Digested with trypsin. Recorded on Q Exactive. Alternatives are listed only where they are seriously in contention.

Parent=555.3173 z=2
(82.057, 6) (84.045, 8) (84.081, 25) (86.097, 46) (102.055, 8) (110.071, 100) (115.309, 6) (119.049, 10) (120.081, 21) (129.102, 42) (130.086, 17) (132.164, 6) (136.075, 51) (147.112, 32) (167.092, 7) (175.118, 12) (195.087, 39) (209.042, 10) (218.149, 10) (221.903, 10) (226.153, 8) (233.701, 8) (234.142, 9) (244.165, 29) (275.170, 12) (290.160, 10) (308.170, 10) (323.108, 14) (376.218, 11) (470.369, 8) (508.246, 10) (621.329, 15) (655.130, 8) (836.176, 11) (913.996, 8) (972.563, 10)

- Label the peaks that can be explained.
  147.112 -> y1 +K | 218.149 -> y2 +A | 275.170 -> y3 +G | 376.218 -> y4 +T | 972.563 -> y10 | 195.087 -> b2 +HG | 308.170 -> b3 +I | 508.246 -> b5 +EA | 621.329 -> b6 +L | 129.102 -> y1-H2O | 130.086 -> y1-NH3 | 290.160 -> b3-H2O | 167.092 -> a2 | 84.045 -> immonium E-H2O | 84.081 -> immonium K-NH3 | 86.097 -> immonium L/I | 102.055 -> immonium E | 110.071 -> immonium H

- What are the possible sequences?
  HGIEALLTGAK - 99%

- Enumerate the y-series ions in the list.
  y1, y2, y3, y4 and y10.